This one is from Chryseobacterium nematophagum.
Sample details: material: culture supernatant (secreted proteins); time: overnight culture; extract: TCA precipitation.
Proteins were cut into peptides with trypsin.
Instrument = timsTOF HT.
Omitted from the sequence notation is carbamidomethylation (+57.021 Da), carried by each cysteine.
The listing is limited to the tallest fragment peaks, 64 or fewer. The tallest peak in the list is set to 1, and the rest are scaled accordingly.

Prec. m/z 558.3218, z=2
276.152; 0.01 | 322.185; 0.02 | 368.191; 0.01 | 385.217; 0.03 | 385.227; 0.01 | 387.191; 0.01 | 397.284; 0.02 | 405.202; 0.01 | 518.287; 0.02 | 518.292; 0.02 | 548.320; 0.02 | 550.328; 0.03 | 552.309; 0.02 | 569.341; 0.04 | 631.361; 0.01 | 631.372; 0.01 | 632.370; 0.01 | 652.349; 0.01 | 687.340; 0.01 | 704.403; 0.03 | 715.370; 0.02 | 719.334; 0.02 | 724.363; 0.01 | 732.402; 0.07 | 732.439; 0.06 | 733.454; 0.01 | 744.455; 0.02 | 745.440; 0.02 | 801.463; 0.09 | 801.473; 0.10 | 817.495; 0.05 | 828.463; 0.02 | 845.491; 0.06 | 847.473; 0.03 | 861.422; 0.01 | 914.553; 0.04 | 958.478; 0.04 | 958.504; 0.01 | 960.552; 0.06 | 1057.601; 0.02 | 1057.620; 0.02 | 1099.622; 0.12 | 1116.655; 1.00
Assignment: SNIGLIIEEK
ID confidence: fairly confident, 90%
Mods: none
Calculated mass: 1114.6234 Da
Neutral mass: 1114.629 Da
Stretches of unproven order: S1-N2, E9-K10
Peaks accounted for: [(276.152, "y_2"), (387.191, "y_3-H2O"), (405.202, "y_3"), (518.287, "y_4"), (631.361, "y_5"), (744.455, "y_6"), (801.473, "y_7"), (914.553, "y_8")]